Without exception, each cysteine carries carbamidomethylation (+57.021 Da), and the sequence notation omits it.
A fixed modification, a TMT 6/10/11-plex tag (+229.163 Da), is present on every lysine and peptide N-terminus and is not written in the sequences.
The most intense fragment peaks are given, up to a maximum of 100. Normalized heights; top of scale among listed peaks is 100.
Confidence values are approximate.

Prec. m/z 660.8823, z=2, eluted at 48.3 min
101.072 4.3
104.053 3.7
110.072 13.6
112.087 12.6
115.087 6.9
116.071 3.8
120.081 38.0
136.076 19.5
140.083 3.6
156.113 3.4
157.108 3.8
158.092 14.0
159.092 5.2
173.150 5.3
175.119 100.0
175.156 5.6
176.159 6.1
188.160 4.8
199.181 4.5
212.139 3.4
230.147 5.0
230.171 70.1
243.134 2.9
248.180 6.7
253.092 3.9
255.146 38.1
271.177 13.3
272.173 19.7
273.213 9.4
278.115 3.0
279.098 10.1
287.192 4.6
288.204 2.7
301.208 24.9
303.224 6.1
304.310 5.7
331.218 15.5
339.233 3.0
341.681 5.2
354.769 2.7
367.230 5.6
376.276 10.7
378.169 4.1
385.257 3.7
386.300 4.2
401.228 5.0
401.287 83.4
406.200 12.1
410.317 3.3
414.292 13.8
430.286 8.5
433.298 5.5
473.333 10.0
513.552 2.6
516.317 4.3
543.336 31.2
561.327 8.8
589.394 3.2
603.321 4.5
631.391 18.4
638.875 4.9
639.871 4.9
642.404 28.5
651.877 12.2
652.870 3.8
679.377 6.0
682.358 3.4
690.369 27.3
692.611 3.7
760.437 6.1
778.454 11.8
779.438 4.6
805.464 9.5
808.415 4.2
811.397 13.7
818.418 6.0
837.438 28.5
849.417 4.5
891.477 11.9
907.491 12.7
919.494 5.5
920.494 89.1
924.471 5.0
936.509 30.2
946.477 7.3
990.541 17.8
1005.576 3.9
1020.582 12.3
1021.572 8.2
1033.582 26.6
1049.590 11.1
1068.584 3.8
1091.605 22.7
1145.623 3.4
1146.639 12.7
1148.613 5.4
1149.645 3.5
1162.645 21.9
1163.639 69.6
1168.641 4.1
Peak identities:
104.053	imm M
112.087	imm R-NH3
120.081	imm F
157.108	y(1)-H2O+
158.092	y(1)-NH3+
175.119	y(1)+
230.171	whole tag
255.146	y(2)-NH3+
272.173	y(2)+
303.224	a(1)+
331.218	b(1)+
385.257	y(3)+
430.286	b(2)+
561.327	b(3)+
631.391	y(5)+
651.877	p-H2O++
690.369	b(4)+
760.437	y(6)+
837.438	b(5)+
891.477	y(7)+
936.509	b(6)+
990.541	y(8)+
1049.590	b(7)+
1146.639	b(8)+
Putative peptide: TVMEFVLPR (firm, 99%)
Molecular formula: C58[13C]4H102N13[15N]O15S
Theoretical neutral mass: 1319.7474 Da
Share of listed intensity explained: 39%
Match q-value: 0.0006

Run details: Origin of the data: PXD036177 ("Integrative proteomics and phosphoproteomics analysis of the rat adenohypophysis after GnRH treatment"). The sample was taken from Rattus norvegicus. Sample conditions: material: adenohypophysis; multiplexed conditions: negative control and GnRH (gonadorelin) treated. Enzymatic digestion was performed using trypsin. For these measurements the instrument was Q Exactive HF and fragmentation was done by HCD.